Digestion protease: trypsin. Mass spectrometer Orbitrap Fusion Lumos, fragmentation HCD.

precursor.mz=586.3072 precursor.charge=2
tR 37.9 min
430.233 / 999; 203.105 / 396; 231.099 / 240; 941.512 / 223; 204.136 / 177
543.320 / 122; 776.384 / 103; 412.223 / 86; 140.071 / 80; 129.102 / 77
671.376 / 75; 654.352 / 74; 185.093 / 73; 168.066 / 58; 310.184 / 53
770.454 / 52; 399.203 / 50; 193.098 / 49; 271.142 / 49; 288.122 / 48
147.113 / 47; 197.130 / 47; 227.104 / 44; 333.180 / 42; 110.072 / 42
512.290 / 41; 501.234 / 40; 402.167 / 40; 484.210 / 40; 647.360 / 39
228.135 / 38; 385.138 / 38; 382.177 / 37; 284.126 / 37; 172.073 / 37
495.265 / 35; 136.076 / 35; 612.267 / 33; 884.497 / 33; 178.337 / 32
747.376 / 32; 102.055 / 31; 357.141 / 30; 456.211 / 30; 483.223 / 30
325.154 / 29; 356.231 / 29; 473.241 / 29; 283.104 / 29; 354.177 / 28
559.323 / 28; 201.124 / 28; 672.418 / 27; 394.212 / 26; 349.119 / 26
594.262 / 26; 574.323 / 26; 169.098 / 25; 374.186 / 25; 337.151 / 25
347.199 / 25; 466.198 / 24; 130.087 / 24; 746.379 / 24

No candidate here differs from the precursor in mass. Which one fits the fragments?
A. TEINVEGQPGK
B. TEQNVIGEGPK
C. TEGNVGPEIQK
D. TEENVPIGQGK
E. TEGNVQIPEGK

TEGNVQIPEGK, candidate E.

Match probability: 99%
Assigned peaks:
102.06  immonium E
129.10  y1-H2O
130.09  y1-NH3
147.11  y1
172.07  int(GN)
203.11  a2
204.14  y2
227.10  int(PE)
228.14  int(VQ)
231.10  b2
271.14  int(GNV)
284.13  int(PEG)
288.12  b3
333.18  y3
385.14  b4-NH3
399.20  int(GNVQ)
402.17  b4
412.22  y4-H2O
430.23  y4
473.24  a5
483.22  b5-H2O
484.21  b5-NH3
501.23  b5
543.32  y5
612.27  b6-NH3
654.35  y6-NH3
671.38  y6
770.45  y7
884.50  y8
941.51  y9